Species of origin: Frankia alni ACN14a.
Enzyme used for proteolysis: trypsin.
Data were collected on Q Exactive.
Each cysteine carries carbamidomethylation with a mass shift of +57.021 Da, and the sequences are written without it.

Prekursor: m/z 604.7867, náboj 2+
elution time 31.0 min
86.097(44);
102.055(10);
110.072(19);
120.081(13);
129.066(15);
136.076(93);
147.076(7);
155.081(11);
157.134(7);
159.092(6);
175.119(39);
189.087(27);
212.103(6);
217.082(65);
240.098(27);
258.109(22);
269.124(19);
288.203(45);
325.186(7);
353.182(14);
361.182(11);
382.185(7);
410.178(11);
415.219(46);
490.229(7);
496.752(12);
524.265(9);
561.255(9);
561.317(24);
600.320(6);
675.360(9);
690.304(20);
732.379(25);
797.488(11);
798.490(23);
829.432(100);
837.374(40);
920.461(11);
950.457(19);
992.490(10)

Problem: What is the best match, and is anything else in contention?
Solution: SEYPGNPAFAR - confident, 99%

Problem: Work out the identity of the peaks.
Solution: y1 at 175.12, y5 at 561.32, y6 at 675.36, y7 at 732.38, y8 at 829.43, y8²⁺ at 415.22, y9 at 992.49, y9²⁺ at 496.75, b2 at 217.08, a2 at 189.09, internal-PG at 155.08, internal-NP at 212.10, internal-PGN at 269.12, Imm-E at 102.06, Imm-F at 120.08, Imm-Y at 136.08